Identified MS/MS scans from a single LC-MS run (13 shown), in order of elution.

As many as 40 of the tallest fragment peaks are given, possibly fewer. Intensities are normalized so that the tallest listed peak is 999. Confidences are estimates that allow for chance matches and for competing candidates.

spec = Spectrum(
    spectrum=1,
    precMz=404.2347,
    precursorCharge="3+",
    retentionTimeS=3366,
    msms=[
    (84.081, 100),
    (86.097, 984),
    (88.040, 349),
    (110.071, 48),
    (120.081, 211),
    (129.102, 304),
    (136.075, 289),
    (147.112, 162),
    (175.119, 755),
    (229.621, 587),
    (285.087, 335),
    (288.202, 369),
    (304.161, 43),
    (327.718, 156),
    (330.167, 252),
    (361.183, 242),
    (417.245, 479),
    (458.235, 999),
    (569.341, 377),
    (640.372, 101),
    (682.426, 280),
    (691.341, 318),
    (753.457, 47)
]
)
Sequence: IIRGELAPGER, 99%
Chemical formula: C52H91N17O16 | Mass error: -0.6 ppm | Matched intensity: 62% | Stretches of unproven order: I1-E5
Marked peaks: 86.097 [L/I immonium], 175.119 [y1], 229.621 [y4++], 304.161 [y2], 361.183 [y3], 417.245 [b8-NH3++], 458.235 [y4], 569.341 [b5], 682.426 [b6], 753.457 [b7]

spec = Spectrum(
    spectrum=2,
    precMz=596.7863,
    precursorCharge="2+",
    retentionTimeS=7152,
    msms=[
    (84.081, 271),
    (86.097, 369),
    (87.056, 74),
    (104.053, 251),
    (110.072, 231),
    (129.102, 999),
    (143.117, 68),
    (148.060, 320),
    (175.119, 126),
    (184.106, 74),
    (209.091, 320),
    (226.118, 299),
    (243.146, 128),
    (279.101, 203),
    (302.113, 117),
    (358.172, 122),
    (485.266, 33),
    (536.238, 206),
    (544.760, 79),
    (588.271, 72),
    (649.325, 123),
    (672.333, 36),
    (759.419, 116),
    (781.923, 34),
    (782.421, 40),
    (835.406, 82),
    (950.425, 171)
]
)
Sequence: NKDWLKEME, 99%
Chemical formula: C52H81N13O17S | Mass error: -1.1 ppm | Matched intensity: 57% | Stretches of unproven order: N1-K2, K6-E7
Marked peaks: 84.081 [K-NH3 immonium], 86.097 [L/I immonium], 87.056 [a1], 104.053 [M immonium], 148.060 [y1], 226.118 [b2-NH3], 243.146 [b2], 279.101 [y2], 302.113 [internal DW], 358.172 [b3], 536.238 [y4], 588.271 [p-NH3++], 649.325 [y5], 835.406 [y6], 950.425 [y7]

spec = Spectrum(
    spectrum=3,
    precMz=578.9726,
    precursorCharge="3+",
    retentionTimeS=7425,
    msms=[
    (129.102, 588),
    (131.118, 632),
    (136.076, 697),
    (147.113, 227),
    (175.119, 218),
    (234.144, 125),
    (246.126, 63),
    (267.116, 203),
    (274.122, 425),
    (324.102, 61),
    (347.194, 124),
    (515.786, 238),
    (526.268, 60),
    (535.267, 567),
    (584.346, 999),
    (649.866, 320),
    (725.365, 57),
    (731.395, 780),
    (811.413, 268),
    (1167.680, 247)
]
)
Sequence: LC(cam)YMPLLRNPDKSK, 90%
Chemical formula: C76H127N21O21S2 | Mass error: +0.2 ppm | Matched intensity: 70% | Stretches of unproven order: P5-K12
Marked peaks: 129.102 [y1-H2O], 136.076 [Y immonium], 147.113 [y1], 234.144 [y2], 246.126 [a2], 274.122 [b2], 324.102 [internal C(cam)Y], 584.346 [y10++], 649.866 [y11++], 731.395 [y12++], 811.413 [y13++], 1167.680 [y10]

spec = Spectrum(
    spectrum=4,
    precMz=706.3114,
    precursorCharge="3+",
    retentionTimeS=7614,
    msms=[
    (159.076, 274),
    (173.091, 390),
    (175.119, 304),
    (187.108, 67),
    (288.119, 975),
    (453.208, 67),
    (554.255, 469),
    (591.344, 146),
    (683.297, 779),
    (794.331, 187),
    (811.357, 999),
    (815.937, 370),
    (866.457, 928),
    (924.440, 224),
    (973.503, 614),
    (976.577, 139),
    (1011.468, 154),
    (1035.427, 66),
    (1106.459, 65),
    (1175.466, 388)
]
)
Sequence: DAYSFHADQASLQETYDR, 90%
Chemical formula: C91H129N25O34 | Mass error: -0.5 ppm | Matched intensity: 52% | Stretches of unproven order: D1-Q9, Y16-D17
Marked peaks: 159.076 [a2], 175.119 [y1], 453.208 [y3], 554.255 [y4], 683.297 [y5], 794.331 [y6-NH3], 811.357 [y6], 924.440 [y7], 1011.468 [y8], 1035.427 [b9], 1106.459 [b10], 1175.466 [b11-H2O]

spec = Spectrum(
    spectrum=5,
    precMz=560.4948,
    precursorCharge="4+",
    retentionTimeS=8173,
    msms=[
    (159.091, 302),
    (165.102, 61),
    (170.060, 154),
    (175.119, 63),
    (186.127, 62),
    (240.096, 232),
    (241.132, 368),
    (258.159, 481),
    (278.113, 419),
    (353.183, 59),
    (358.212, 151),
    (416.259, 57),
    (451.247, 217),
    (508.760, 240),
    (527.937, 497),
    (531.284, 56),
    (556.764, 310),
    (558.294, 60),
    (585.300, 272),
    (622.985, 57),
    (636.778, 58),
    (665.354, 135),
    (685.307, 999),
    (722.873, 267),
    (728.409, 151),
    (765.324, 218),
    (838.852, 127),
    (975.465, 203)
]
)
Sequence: WVGGYFC(cam)PC(cam)HGSHYDLAGR, 99%
Chemical formula: C100H135N29O27S2 | Mass error: -1.0 ppm | Matched intensity: 52% | Stretches of unproven order: W1-Y5, G11-Y14, L16-G18
Marked peaks: 159.091 [W immonium], 175.119 [y1], 258.159 [a2], 278.113 [internal GGY], 416.259 [y4], 531.284 [y5], 556.764 [y10++], 636.778 [y11++], 685.307 [y12++], 765.324 [y13++], 838.852 [y14++], 975.465 [y9]

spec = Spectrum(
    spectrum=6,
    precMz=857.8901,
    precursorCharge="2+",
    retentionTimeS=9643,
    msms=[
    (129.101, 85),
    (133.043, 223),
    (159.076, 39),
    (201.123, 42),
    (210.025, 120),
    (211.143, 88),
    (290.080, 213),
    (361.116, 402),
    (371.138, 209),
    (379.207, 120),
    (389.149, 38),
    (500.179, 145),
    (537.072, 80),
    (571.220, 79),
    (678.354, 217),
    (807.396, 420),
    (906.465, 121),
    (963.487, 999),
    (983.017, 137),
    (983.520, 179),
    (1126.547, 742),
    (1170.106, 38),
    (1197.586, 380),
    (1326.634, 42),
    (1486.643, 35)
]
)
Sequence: EVC(cam)EAYGVEGLEFGR, 99%
Chemical formula: C74H111N19O26S | Mass error: -0.7 ppm | Matched intensity: 85% | Stretches of unproven order: E1-C3, G10-E12, F13-R15
Marked peaks: 133.043 [C(cam) immonium], 201.123 [a2], 290.080 [internal C(cam)E], 361.116 [internal C(cam)EA], 371.138 [b3-H2O], 379.207 [y3], 389.149 [b3], 500.179 [b4-H2O], 571.220 [b5-H2O], 678.354 [y6], 807.396 [y7], 906.465 [y8], 963.487 [y9], 1126.547 [y10], 1197.586 [y11], 1326.634 [y12]

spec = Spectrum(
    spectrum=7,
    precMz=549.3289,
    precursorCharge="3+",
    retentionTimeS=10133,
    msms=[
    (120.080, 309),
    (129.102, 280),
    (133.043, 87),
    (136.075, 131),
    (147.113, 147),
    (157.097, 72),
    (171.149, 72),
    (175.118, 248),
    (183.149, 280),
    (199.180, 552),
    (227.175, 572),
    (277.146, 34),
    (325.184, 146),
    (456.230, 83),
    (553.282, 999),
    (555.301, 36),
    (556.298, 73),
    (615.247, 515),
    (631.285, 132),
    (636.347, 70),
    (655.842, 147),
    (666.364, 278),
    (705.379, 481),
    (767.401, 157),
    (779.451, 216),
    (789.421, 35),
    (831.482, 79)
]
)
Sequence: LLVVGGAGSLLLPSGHR, 90%
Chemical formula: C74H128N22O20 | Mass error: -1.6 ppm | Matched intensity: 53% | Stretches of unproven order: V3-L10, S14-H16
Marked peaks: 129.102 [internal VG-CO], 157.097 [internal VG], 175.118 [y1], 199.180 [a2], 227.175 [b2], 277.146 [y5++], 456.230 [y4], 553.282 [y5], 666.364 [y6], 779.451 [y7]

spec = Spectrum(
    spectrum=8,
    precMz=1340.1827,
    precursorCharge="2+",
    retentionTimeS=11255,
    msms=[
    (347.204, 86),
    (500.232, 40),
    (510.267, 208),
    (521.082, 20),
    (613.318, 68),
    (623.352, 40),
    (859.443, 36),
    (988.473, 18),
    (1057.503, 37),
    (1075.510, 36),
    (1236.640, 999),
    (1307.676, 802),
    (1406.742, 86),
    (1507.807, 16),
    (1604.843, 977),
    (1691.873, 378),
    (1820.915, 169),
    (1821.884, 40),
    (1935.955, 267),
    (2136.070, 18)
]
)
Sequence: ILSETSLDESPTVAPNGTMLIYATR, 99%
Chemical formula: C116H191N29O41S | Mass error: +1.3 ppm | Matched intensity: 98% | Stretches of unproven order: I1-T5, S6-L7, P15-L20, A23-R25
Marked peaks: 347.204 [y3], 510.267 [y4], 613.318 [b6-H2O], 623.352 [y5], 859.443 [b8], 988.473 [b9], 1057.503 [b10-H2O], 1075.510 [b10], 1236.640 [y11], 1307.676 [y12], 1406.742 [y13], 1507.807 [y14], 1604.843 [y15], 1691.873 [y16], 1820.915 [y17], 1935.955 [y18], 2136.070 [y20]

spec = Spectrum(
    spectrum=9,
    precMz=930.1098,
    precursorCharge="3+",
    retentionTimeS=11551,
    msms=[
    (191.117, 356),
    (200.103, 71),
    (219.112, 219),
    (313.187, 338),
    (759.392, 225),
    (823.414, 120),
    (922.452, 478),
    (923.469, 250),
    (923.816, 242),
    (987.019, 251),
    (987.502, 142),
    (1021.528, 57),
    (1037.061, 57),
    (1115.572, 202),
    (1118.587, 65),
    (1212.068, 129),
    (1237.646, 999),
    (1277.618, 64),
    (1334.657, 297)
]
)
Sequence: AFFTDNGLESC(cam)VLGQQVYGGHGYIR, 90%
Chemical formula: C124H182N34O38S | Mass error: +0.0 ppm | Matched intensity: 40% | Stretches of unproven order: A1-F2, T4-L13, G19-R25
Marked peaks: 191.117 [a2], 219.112 [b2], 759.392 [y7], 922.452 [y8], 1021.528 [y9], 1212.068 [y22++], 1277.618 [y11], 1334.657 [y12]

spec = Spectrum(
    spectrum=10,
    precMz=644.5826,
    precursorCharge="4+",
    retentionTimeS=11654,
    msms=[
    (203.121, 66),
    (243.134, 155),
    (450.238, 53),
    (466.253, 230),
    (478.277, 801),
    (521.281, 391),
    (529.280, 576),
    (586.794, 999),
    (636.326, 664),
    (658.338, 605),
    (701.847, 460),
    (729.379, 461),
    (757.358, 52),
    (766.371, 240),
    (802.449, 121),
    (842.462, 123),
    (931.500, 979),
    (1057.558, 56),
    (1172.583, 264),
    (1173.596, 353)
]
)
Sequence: IAHGVPLGGELEMVDGGTLAHAFAGR, 99%
Chemical formula: C113H179N33O34S | Mass error: +0.0 ppm | Matched intensity: 98% | Stretches of unproven order: I1-V5, P6-G9, G16-T18, A22-R26
Marked peaks: 243.134 [internal EL], 466.253 [b10++], 478.277 [b5], 521.281 [y5], 529.280 [y11++], 586.794 [y12++], 636.326 [y13++], 658.338 [y6], 701.847 [y14++], 729.379 [y7], 757.358 [y15-H2O++], 766.371 [y15++], 802.449 [b9], 842.462 [y8], 931.500 [b10], 1057.558 [y11], 1172.583 [y12], 1173.596 [y12 13C]

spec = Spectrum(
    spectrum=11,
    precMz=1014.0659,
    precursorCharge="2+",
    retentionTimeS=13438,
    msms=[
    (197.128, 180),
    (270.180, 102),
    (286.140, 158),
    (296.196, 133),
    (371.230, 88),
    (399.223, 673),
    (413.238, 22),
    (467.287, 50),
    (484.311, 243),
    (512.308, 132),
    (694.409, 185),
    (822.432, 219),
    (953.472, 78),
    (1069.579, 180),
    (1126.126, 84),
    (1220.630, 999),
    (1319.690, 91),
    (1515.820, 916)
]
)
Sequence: LGVEIPVVPGIMPITNYSK, 90%
Chemical formula: C94H155N21O26S | Mass error: -0.0 ppm | Matched intensity: 89% | Stretches of unproven order: L1-V3, P6-V7, P9-I11, P13-K19
Marked peaks: 197.128 [internal PV], 270.180 [b3], 286.140 [internal GVE], 296.196 [internal PVV], 371.230 [a4], 399.223 [b4], 484.311 [a5], 512.308 [b5], 822.432 [y7], 953.472 [y8], 1220.630 [y11], 1319.690 [y12], 1515.820 [y14]

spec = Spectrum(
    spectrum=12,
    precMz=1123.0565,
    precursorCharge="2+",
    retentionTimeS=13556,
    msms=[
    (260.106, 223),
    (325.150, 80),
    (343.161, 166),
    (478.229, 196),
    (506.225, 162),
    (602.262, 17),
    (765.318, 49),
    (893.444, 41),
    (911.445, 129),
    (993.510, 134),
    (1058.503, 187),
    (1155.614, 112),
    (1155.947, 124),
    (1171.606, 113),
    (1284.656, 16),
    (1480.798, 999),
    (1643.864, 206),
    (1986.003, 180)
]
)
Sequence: MQPSSAYPVLLFSYGTLQDK, 90%
Chemical formula: C103H157N23O31S | Mass error: -6.8 ppm | Matched intensity: 83% | Stretches of unproven order: M1-Q2, P3-A6, P8-L10, S13-K20
Marked peaks: 260.106 [b2], 343.161 [internal PSSA], 506.225 [internal PSSAY], 602.262 [b6], 765.318 [b7], 893.444 [y8-H2O], 911.445 [y8], 993.510 [y18++], 1058.503 [y9], 1171.606 [y10], 1480.798 [y13], 1643.864 [y14], 1986.003 [y18]

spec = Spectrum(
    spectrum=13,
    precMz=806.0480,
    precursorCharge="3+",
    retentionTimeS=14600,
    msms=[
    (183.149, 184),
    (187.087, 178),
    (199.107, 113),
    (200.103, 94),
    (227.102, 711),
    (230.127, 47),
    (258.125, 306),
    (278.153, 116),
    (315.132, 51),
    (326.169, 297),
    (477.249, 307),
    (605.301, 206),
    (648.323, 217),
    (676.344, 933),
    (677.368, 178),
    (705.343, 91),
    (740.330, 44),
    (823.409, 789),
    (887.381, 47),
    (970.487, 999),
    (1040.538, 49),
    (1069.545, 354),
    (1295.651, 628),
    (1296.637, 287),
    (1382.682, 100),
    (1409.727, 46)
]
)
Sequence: AWQDASVEFSPEVFFAQAQMK, 99%
Chemical formula: C111H158N26O33S | Mass error: +0.7 ppm | Matched intensity: 86% | Stretches of unproven order: A1-W2, Q3-E8, P11-E12, A18-Q19, M20-K21
Marked peaks: 199.107 [internal PE-CO], 200.103 [internal AQ], 227.102 [internal PE], 230.127 [a2], 258.125 [b2], 278.153 [y2], 315.132 [internal QDA], 326.169 [internal PEV], 477.249 [y4], 605.301 [y5], 648.323 [y11++], 676.344 [y6], 740.330 [b7-H2O], 823.409 [y7], 887.381 [b8], 970.487 [y8], 1069.545 [y9], 1295.651 [y11], 1382.682 [y12]

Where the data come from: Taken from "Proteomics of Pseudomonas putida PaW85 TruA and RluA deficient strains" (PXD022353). Source species: Pseudomonas putida KT2440. Sample conditions: strain: PaW85 (KT2440 isogenic); material: whole cells; genotype: truA deletion; medium: M9 glucose + casamino acids; time: mid-log phase. Peptides were produced with trypsin as the protease. The mass spectrometer used for acquisition was LTQ Orbitrap XL.